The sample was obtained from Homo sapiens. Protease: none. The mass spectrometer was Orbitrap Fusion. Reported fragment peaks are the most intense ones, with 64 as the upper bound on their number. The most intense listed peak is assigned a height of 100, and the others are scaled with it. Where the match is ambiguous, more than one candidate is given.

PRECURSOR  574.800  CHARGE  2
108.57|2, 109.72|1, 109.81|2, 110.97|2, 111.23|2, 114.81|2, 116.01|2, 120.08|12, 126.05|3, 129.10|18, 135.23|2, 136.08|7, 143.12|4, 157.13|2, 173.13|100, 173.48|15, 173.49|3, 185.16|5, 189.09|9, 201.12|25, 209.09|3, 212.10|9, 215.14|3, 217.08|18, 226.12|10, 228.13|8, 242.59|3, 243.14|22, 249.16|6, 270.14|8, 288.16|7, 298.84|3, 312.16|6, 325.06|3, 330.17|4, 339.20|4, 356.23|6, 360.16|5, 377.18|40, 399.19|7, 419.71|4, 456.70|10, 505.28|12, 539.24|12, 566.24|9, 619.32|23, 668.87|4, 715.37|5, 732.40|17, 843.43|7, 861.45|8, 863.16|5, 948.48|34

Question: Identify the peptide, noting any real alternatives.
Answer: SLSEINKPNF, secure, 99%

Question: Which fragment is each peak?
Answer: 377.18 [y3], 505.28 [y4], 619.32 [y5], 732.40 [y6], 861.45 [y7], 948.48 [y8], 201.12 [b2], 288.16 [b3], 360.16 [y3-NH3], 715.37 [y6-NH3], 843.43 [y7-H2O], 270.14 [b3-H2O], 399.19 [b4-H2O], 173.13 [a2], 189.09 [int. SE-CO], 212.10 [int. PN], 217.08 [int. SE], 228.13 [int. IN], 243.14 [int. NK], 312.16 [int. LSE-H2O], 330.17 [int. LSE], 356.23 [int. INK], 120.08 [imm(F)]

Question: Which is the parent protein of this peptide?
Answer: Deoxynucleotidyltransferase terminal-interacting protein 2 (DNTTIP2, Q5QJE6), residues 251 to 260.

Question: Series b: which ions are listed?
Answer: b2 and b3.

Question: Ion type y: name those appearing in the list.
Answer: y3, y4, y5, y6, y7 and y8.

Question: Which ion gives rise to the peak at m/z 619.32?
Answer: At m/z 619.32: y5, corresponding to the last 5 residues (NKPNF), charge 1+.